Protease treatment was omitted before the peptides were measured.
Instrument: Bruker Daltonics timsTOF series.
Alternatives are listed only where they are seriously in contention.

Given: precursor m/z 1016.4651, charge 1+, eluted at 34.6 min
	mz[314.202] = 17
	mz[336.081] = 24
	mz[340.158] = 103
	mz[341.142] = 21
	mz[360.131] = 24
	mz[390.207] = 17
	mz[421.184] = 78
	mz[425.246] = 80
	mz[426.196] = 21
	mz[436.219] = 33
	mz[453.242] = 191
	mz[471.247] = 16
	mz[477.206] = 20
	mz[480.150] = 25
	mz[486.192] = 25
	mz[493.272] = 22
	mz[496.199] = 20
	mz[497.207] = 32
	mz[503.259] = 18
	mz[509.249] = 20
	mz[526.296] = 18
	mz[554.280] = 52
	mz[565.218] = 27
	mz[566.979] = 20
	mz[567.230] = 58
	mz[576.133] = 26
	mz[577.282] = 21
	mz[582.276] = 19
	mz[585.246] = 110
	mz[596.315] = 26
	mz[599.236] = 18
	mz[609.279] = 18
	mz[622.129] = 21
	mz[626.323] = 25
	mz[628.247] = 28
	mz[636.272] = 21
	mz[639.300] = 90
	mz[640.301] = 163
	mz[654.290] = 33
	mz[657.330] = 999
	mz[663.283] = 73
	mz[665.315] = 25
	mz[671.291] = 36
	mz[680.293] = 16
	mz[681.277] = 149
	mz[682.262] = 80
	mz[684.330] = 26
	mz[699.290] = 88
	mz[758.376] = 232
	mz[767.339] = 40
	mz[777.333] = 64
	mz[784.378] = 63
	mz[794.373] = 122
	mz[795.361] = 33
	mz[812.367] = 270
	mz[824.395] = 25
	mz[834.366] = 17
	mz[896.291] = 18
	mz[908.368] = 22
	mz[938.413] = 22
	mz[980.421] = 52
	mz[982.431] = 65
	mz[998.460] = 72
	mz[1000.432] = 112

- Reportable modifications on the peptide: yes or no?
  No, none.

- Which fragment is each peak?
  y4 (503.259) | y6 +PG (657.330) | y7 +T (758.376) | b3 +EET (360.131) | b6 +PGA (585.246) | b7 +N (699.290) | b8 +L (812.367) | y6-NH3 (640.301) | b5-H2O (496.199) | b6-H2O (567.230) | b7-H2O (681.277) | b7-NH3 (682.262) | b8-H2O (794.373) | a7 (671.291) | a8 (784.378) | parent-H2O (998.460) | int PGAN (340.158) | int PGANL (453.242)

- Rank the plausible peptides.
  EETPGANLW (0.99)

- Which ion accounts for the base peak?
  m/z 657.330 is y6: the last 6 residues (PGANLW), charge 1+.

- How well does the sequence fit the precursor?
  Calculated m/z 1016.4684 implies an error of -3.2 ppm.

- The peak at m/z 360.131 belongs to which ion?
  m/z 360.131 is due to b3, that is, the first 3 residues (EET), charge 1+.

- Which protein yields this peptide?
  Immunoglobulin heavy constant alpha 1 (IGHA1, P01876), residues 353 to 361 (shared; other genes: 1).